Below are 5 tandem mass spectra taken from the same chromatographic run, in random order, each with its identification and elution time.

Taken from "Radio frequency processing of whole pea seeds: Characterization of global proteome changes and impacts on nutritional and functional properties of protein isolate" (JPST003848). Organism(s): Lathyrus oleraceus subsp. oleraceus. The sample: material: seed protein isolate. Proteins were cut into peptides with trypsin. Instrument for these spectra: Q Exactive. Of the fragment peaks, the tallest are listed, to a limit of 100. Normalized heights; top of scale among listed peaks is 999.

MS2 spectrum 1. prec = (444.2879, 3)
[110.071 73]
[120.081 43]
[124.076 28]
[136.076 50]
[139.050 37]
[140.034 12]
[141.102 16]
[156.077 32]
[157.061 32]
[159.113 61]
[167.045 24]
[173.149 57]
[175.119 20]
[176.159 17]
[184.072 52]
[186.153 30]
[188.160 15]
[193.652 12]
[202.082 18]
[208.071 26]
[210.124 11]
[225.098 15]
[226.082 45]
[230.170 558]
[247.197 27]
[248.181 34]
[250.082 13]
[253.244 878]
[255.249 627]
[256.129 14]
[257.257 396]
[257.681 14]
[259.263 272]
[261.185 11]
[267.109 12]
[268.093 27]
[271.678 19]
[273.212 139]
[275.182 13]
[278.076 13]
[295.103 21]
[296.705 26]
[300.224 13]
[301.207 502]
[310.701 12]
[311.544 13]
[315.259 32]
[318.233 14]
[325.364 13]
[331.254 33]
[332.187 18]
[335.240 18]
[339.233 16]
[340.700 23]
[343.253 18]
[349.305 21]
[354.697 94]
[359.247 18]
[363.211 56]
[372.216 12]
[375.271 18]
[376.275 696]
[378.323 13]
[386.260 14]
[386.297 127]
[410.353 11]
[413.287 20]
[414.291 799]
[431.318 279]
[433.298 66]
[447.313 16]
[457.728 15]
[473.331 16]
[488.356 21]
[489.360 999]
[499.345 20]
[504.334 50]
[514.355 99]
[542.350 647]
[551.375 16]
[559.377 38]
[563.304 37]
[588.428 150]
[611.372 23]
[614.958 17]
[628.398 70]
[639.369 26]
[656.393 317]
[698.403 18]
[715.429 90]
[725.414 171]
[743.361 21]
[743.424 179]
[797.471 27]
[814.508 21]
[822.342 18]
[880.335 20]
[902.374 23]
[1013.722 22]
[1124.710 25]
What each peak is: 184.072 internal NS-18; 202.082 internal NS; 230.170 whole tag; 273.212 a1; 301.207 b1; 359.247 y1-17; 376.275 y1; 386.297 a2; 414.291 b2; 489.360 y2; 514.355 a3; 542.350 b3; 588.428 y3; 628.398 a4; 639.369 b4-17; 656.393 b4; 715.429 a5; 725.414 b5-18; 743.424 b5
Peptide: [+229.1629]-ALQNSVLK[+229.1629]
Conf.: 99%
Could also be: none found
RT (min): 44.7

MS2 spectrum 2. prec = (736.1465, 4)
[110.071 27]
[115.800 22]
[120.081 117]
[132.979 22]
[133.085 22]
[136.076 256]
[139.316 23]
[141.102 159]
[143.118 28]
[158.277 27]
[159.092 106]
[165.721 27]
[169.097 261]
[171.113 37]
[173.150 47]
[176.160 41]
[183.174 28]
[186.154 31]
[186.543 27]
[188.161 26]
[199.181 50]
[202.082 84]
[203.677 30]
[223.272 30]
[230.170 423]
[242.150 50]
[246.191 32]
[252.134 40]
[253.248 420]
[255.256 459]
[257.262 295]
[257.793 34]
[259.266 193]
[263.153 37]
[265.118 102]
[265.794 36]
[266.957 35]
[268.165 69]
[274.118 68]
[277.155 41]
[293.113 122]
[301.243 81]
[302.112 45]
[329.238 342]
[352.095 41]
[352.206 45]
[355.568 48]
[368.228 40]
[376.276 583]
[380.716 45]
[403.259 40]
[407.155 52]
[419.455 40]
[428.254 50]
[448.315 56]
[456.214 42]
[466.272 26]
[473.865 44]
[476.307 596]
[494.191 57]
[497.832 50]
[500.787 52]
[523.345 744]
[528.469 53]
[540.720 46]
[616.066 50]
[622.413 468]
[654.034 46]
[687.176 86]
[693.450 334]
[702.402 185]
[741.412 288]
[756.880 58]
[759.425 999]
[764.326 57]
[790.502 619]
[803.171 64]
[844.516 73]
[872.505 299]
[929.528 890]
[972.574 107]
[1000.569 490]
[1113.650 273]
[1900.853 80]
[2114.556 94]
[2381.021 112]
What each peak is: 120.081 Imm-F; 136.076 Imm-Y; 141.102 internal PA-28; 143.118 internal GL-28; 159.092 Imm-W; 169.097 internal PA; 171.113 internal GL; 202.082 internal NS; 230.170 whole tag; 242.150 internal LGA; 265.118 internal YE-28; 268.165 internal PAV; 274.118 internal SW; 277.155 internal IY; 293.113 internal YE; 301.243 a1; 302.112 internal WD; 329.238 b1; 376.276 y1; 407.155 internal YEN; 448.315 a2; 476.307 b2; 494.191 internal YENS; 523.345 y2; 622.413 y3; 693.450 y4; 702.402 b4; 741.412 b5-18; 759.425 b5; 790.502 y5; 844.516 a6; 872.505 b6; 929.528 b7; 972.574 a8; 1000.569 b8; 1113.650 b9
Peptide: [+229.1629]-VFPEGLGALIYENSWDMPAVFK[+229.1629]
Conf.: 99%
Could also be: none found
RT (min): 103.3

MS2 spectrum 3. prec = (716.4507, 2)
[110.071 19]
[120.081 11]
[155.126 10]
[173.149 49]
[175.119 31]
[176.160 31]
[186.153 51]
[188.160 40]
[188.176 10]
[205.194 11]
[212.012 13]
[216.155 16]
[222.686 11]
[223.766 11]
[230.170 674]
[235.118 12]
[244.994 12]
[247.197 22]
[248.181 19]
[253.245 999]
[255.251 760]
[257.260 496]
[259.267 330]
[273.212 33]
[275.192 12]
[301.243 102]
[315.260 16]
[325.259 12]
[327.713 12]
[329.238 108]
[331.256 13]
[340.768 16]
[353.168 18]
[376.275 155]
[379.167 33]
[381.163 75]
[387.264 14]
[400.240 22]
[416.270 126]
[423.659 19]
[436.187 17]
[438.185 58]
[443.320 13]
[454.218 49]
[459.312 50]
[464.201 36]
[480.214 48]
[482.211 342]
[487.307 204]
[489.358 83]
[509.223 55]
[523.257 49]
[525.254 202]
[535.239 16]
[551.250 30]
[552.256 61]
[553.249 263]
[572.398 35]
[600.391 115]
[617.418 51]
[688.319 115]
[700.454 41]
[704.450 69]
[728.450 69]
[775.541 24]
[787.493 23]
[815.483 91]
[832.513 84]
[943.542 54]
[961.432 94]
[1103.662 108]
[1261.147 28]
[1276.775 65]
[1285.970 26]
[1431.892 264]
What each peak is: 230.170 whole tag; 301.243 a1; 329.238 b1; 376.275 y1; 416.270 b2; 459.312 a3; 487.307 b3; 489.358 y2; 572.398 a4; 600.391 b4; 617.418 y3; 700.454 a5; 704.450 y4; 728.450 b5; 815.483 b6; 832.513 y5; 943.542 b7; 1103.662 y8; 1431.892 precursor
Peptide: [+229.1629]-VSALQSQLK[+229.1629]
Conf.: 99%
Could also be: none found
RT (min): 48.6

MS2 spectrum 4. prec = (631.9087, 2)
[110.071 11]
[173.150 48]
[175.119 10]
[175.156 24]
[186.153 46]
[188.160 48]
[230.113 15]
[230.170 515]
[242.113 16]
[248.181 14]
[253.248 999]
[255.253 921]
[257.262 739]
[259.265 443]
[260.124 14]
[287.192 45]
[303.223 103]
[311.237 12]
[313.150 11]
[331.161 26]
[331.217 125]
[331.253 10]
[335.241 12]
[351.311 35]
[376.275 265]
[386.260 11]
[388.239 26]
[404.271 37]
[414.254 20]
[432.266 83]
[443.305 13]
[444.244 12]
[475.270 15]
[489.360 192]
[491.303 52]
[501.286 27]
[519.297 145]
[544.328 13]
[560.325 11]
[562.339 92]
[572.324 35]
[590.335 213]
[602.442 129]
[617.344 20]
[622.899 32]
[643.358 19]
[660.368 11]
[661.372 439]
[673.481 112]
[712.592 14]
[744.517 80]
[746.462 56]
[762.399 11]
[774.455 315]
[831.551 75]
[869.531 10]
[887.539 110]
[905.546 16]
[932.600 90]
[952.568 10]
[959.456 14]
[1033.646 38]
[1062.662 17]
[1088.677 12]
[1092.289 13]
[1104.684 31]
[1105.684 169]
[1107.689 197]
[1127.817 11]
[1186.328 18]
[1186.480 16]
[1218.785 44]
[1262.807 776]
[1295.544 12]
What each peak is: 230.113 internal SAA; 230.170 whole tag; 242.113 internal TSA-18; 260.124 internal TSA; 303.223 a1; 331.161 internal TSAA; 331.217 b1; 376.275 y1; 404.271 a2; 414.254 b2-18; 432.266 b2; 489.360 y2; 491.303 a3; 501.286 b3-18; 519.297 b3; 562.339 a4; 572.324 b4-18; 590.335 b4; 602.442 y3; 622.899 precursor-18^2; 643.358 b5-18; 661.372 b5; 673.481 y4; 744.517 y5; 746.462 a6; 774.455 b6; 831.551 y6; 869.531 b7-18; 887.539 b7; 932.600 y7; 1262.807 precursor
Peptide: [+229.1629]-TTSAALLK[+229.1629]
Conf.: 99%
Could also be: none found
RT (min): 43.2

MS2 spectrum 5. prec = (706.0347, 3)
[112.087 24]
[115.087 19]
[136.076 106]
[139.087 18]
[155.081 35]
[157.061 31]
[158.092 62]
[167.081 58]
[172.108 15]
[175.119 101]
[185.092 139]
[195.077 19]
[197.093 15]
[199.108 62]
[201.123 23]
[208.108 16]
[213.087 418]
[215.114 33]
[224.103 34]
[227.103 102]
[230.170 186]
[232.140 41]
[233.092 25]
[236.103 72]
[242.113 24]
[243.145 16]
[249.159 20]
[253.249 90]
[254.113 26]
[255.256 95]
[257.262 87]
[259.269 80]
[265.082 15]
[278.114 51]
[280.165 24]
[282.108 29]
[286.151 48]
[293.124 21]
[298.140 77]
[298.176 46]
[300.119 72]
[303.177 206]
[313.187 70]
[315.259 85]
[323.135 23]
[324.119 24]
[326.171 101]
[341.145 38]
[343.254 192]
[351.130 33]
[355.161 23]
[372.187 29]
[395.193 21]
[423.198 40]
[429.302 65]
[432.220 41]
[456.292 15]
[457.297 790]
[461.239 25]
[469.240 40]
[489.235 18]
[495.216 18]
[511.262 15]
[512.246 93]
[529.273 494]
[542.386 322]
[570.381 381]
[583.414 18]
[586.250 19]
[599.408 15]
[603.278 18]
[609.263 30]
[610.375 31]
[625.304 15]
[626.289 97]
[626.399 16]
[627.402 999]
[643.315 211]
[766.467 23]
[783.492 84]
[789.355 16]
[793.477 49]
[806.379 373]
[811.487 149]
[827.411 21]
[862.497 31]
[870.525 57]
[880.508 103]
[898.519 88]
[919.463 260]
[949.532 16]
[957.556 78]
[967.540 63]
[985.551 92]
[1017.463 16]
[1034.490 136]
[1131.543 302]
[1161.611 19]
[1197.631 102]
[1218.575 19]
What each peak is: 112.087 Imm-R-17; 136.076 Imm-Y; 155.081 internal GP; 158.092 y1-17; 167.081 internal PS-18; 175.119 y1; 185.092 internal PS; 199.108 internal PE-28; 213.087 internal PD; 215.114 y2-17; 224.103 internal GPS-18; 227.103 internal PE; 230.170 whole tag; 232.140 y2; 242.113 internal GPS; 278.114 internal YN; 282.108 internal SPD-18; 286.151 y3-17; 298.140 internal PEA; 300.119 internal SPD; 303.177 y3; 315.259 a1; 323.135 internal NPE-18; 326.171 internal PDI; 341.145 internal NPE; 343.254 b1; 355.161 internal PEAG; 429.302 a2; 432.220 y4; 457.297 b2; 489.235 internal PDIY; 511.262 y5-18; 512.246 y5-17; 529.273 y5; 542.386 a3; 570.381 b3; 599.408 a4; 603.278 internal PDIYN; 610.375 b4-17; 625.304 y6-18; 626.289 y6-17; 627.402 b4; 643.315 y6; 783.492 a6; 789.355 y7-17; 793.477 b6-18; 806.379 y7; 811.487 b6; 870.525 a7; 880.508 b7-18; 898.519 b7; 919.463 y8; 957.556 a8; 967.540 b8-18; 985.551 b8; 1017.463 y9-17; 1034.490 y9; 1131.543 y10; 1197.631 b10; 1218.575 y11
Peptide: [+229.1629]-LNIGPSSSPDIYNPEAGR
Conf.: 99%
Could also be: none found
RT (min): 58.8